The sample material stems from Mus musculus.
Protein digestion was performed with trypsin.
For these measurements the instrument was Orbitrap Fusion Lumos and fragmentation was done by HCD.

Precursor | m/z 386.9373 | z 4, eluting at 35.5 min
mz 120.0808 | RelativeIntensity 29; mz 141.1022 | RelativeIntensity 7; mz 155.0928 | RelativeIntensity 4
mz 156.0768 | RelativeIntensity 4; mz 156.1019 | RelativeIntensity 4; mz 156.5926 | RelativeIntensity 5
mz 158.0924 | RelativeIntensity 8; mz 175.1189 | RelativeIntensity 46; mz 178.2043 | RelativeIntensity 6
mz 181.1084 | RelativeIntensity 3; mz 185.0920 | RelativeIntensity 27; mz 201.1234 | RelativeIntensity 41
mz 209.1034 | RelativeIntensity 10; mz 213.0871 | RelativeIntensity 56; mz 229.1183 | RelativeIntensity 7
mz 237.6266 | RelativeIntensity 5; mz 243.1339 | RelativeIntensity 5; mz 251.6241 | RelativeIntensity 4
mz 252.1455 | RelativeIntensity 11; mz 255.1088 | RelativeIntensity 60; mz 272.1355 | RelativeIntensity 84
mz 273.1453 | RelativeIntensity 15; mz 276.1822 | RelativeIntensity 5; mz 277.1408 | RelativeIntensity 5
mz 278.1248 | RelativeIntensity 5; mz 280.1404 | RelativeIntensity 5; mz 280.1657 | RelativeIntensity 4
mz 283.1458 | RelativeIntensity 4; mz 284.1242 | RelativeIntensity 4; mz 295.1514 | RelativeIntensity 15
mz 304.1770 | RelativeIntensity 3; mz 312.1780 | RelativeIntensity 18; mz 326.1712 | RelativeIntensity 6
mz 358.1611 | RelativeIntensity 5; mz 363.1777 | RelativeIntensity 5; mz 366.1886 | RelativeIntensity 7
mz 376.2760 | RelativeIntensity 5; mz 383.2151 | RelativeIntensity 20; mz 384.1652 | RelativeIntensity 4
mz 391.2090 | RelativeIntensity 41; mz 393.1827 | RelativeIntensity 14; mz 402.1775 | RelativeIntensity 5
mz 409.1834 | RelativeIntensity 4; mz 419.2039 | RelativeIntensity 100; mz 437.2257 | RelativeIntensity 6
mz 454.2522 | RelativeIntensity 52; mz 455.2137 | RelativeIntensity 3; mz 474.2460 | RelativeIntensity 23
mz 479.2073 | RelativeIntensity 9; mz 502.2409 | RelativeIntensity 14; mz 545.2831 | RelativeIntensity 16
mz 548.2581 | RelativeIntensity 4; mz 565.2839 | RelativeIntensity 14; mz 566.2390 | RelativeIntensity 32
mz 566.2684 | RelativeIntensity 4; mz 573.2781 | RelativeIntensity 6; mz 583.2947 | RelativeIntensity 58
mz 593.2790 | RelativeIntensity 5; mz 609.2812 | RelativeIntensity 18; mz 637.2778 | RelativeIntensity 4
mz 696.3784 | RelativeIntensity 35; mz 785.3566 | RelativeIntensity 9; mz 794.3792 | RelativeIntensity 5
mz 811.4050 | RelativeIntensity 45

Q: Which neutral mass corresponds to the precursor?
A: 1543.720 Da. Working: subtract the proton mass 1.00728 from the m/z, then multiply by 4.

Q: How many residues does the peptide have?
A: It contains 13 residues.

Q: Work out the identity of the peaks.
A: 175.1189 is y1 +R, 312.1780 is y2 +H, 156.5926 is y2++, 383.2151 is y3 +A, 454.2522 is y4 +A, 583.2947 is y5 +E, 696.3784 is y6 +I, 811.4050 is y7 +D, 272.1355 is b2 +DR, 419.2039 is b3 +F, 566.2390 is b4 +M[Oxidation], 637.2778 is b5 +A, 158.0924 is y1-NH3, 295.1514 is y2-NH3, 366.1886 is y3-NH3, 437.2257 is y4-NH3, 565.2839 is y5-H2O, 566.2684 is y5-NH3, 283.1458 is y5-H2O++, 794.3792 is y7-NH3, 255.1088 is b2-NH3, 402.1775 is b3-NH3, 502.2409 is b4-CH4SO, 573.2781 is b5-CH4SO, 785.3566 is b7-CH4SO, 391.2090 is a3, 609.2812 is a5, 181.1084 is internal-AH-CO, 185.0920 is internal-PD-CO, 201.1234 is internal-DI-CO, 209.1034 is internal-AH, 213.0871 is internal-PD, 229.1183 is internal-DI, 243.1339 is internal-IE, 276.1822 is internal-RF-CO, 280.1404 is internal-AAH, 284.1242 is internal-APD, 304.1770 is internal-RF, 326.1712 is internal-PDI, 358.1611 is internal-DIE, 409.1834 is internal-EAAH, 455.2137 is internal-PDIE, 120.0808 is imm F

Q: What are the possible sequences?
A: DRFM[Oxidation]APDIEAAHR, 0.99

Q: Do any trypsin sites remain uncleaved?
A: 1; cleavage was missed after R2.

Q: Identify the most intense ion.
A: The peak at m/z 419.2039 is the ion b3, which here means the first 3 residues (DRF), charge 1+.